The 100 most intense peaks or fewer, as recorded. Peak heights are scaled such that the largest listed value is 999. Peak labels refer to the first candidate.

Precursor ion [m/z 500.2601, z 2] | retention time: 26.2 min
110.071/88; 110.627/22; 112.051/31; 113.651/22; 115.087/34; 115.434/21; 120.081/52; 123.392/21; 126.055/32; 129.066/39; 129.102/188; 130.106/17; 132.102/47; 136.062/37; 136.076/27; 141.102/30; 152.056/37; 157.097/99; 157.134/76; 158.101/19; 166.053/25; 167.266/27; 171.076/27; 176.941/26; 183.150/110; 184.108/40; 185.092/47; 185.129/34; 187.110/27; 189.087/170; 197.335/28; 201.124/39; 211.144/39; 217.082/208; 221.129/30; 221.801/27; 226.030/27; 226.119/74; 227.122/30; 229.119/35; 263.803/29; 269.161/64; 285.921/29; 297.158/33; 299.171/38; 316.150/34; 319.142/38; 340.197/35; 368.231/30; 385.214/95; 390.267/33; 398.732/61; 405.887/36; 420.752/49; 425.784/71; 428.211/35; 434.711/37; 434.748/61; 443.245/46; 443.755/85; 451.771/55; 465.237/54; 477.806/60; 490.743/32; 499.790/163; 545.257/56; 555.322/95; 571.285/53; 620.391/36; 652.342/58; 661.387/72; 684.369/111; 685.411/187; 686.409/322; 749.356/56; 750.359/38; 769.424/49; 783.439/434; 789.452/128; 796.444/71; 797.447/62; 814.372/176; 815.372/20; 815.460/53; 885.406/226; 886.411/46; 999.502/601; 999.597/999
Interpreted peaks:
110.071 immonium H
132.102 y1
189.087 a2
217.082 b2
269.161 y2
316.150 b3
340.197 y3
434.711 b8^2
555.322 y5
684.369 y6
783.439 y7
Putative IDs:
1) SEVESKAHL [near certain]
Molecular formula: C42H70N12O16; Calculated mass: 998.5033 Da; Precursor mass error: +2.4 ppm; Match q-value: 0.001; Observed mass: 998.506 Da
Apparently also in the isolation window: IANENHSTL/2 at m/z 499.75, with b2 185.129, b3 299.171, b4 428.211, y5 571.285, y7 814.372, y8 885.406

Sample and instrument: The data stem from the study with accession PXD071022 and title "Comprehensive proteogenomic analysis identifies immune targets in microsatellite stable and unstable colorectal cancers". Organism: Homo sapiens. Sample conditions: material: primary tumor tissue (colon); clinical group: colorectal adenocarcinoma; extract: HLA class I peptides (W6/32 immunoprecipitation). Sample preparation did not include digestion with a protease. Instrument used: Orbitrap Ascend.